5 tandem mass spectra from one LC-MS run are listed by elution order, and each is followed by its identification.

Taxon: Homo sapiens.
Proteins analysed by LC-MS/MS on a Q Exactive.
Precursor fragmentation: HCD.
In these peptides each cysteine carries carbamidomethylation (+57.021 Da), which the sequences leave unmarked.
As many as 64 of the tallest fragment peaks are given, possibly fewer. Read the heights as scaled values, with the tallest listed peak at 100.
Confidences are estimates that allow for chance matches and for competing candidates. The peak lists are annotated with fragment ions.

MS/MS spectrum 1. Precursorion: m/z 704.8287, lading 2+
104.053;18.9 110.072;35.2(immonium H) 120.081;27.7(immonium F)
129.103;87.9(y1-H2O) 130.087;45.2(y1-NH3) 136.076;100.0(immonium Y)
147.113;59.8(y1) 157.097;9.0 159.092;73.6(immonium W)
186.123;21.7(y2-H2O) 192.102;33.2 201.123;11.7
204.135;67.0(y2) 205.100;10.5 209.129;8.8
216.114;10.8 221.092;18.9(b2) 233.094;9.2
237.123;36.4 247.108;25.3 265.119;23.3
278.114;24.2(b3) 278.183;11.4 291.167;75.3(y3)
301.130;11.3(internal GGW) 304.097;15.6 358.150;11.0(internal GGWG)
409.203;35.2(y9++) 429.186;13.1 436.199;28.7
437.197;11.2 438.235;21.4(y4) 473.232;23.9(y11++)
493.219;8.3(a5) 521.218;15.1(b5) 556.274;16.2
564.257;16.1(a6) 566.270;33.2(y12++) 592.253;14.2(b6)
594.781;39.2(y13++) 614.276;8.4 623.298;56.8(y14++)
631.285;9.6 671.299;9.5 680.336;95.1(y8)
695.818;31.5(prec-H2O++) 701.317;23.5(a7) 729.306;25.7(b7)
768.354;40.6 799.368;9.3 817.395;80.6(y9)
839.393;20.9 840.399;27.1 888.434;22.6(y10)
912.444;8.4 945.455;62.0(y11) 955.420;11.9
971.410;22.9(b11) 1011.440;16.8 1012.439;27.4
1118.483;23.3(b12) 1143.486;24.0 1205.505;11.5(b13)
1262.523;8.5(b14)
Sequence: YGGWGAHGGGAFSGK
Certainty: 90%
Mods: none | Residues whose order the peaks leave open: G8-A11

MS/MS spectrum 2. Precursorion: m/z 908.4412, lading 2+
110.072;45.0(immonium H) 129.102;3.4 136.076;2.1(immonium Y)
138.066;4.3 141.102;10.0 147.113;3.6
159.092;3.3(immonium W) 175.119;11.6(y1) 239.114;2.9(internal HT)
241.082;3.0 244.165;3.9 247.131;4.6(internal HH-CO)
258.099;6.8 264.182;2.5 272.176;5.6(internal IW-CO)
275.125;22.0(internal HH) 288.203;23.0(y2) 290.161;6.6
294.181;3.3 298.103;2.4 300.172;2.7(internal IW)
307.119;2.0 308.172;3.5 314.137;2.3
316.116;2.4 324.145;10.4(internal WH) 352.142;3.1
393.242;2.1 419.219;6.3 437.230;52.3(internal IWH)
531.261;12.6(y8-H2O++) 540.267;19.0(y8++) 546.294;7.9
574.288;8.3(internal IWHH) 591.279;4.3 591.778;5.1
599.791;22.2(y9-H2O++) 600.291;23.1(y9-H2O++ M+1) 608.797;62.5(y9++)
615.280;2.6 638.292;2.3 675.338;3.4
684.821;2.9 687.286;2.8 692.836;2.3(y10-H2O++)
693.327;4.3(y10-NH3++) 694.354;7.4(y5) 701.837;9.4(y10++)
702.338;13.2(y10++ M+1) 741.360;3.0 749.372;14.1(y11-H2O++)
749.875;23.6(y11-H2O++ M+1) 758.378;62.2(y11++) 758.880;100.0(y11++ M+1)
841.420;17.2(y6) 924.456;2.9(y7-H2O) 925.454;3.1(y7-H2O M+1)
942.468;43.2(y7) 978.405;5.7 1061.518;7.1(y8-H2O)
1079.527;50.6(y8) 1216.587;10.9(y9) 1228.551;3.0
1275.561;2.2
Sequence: [+43.0058]-EKIWHHTFYNELR
Certainty: 90%
Mods: carbamylation on the N-terminus | Residues whose order the peaks leave open: E1-K2, Y9-E11

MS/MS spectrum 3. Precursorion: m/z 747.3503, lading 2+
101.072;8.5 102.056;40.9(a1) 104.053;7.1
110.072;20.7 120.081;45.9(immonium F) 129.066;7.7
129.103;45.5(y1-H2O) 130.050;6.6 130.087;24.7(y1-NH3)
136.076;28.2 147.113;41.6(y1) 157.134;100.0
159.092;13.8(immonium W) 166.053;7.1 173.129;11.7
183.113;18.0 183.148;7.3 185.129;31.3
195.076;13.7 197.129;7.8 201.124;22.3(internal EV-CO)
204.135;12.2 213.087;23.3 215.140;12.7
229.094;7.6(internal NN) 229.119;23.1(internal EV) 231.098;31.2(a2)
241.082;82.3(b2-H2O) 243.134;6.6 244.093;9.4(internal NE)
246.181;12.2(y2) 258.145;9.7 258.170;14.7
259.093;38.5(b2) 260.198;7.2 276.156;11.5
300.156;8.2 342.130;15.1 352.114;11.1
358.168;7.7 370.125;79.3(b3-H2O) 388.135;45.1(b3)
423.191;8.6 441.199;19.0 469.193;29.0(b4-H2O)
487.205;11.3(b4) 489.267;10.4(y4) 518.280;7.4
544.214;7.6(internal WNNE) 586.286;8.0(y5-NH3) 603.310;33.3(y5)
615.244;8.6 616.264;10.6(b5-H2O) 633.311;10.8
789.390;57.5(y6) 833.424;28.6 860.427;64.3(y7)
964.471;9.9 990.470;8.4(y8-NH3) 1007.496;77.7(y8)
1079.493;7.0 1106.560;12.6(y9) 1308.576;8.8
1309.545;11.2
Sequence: EEEVFAWNNEVK
Certainty: 99%
Mods: none | Protein's organism: Homo sapiens | Residues whose order the peaks leave open: N9-E10

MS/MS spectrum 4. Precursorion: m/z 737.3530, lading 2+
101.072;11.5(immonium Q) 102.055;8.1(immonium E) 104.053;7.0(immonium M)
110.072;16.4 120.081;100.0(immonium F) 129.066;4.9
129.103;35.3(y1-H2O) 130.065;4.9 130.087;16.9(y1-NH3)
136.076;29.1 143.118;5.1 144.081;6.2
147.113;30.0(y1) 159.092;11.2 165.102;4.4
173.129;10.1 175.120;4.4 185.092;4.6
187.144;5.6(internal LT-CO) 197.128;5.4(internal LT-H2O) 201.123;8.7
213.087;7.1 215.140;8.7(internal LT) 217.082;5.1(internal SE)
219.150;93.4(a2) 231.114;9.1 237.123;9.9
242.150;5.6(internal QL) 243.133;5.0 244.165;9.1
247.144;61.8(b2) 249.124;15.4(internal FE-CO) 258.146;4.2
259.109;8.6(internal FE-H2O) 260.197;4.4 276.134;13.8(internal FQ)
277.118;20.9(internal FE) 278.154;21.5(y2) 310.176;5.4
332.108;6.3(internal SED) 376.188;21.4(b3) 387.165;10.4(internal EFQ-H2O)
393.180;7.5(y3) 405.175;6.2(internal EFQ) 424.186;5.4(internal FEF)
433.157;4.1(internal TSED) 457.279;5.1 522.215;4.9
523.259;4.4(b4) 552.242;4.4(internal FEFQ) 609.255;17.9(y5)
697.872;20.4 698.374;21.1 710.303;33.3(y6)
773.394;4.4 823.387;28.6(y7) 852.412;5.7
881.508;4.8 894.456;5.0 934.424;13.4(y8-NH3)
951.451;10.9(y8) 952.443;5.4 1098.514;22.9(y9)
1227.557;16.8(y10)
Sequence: VFEFQLTSEDMK
Certainty: 99%
Mods: none | Protein's organism: Homo sapiens | Residues whose order the peaks leave open: V1-F2, S8-E9

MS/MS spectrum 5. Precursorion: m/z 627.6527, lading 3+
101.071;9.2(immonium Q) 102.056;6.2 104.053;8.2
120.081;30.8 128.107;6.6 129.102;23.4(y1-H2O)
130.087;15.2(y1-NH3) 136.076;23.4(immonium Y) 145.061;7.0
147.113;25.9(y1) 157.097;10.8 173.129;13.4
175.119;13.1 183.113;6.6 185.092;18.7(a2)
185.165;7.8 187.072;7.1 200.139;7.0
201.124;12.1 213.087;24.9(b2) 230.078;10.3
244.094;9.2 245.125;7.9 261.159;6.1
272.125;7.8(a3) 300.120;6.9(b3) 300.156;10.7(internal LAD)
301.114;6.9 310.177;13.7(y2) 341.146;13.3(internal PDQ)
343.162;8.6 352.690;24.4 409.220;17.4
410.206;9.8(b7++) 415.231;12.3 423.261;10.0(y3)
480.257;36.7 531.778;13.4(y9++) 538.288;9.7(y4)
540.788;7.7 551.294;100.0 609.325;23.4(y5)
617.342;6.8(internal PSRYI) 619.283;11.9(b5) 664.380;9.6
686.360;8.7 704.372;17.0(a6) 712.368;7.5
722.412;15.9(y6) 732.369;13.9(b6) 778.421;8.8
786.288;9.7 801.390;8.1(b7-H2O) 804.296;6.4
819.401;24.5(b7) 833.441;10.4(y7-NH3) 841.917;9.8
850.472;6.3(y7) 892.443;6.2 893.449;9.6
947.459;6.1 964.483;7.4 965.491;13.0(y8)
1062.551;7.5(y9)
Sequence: DPSRYISPDQLADLYK
Certainty: 99%
Mods: none | Protein's organism: Homo sapiens | Residues whose order the peaks leave open: D1-P2, R4-Y5
Likely also present: SGANDEETLADNIAAFSR (3+), giving b2 (145.061), y1 (175.119), y3 (409.220), y4 (480.257), y5 (551.294), y6 (664.380), y7 (778.421), b8 (804.296), y8 (893.449), y9 (964.483)